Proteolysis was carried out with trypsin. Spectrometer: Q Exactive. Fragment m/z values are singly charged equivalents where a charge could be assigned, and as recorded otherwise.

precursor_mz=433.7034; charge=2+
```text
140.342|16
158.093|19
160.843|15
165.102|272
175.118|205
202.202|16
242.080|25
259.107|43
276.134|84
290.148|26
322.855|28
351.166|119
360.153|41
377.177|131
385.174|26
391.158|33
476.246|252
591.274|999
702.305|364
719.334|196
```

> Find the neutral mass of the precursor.
It comes to 865.392 Da, via (m/z − 1.00728) × 2.

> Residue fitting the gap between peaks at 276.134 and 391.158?
Gap 115.024: aspartate (D), residue mass 115.027.

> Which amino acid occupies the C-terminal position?
R (arginine).

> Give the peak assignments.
[(158.093, "y1-NH3"), (175.118, "y1"), (259.107, "b2-NH3"), (276.134, "b2"), (290.148, "y2"), (351.166, "y6-H2O²⁺"), (360.153, "y3-NH3"), (377.177, "y3"), (391.158, "b3"), (476.246, "y4"), (591.274, "y5"), (702.305, "y6-NH3"), (719.334, "y6")]

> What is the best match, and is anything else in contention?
{"FQDVSDR": 0.99}

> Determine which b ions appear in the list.
b2 and b3.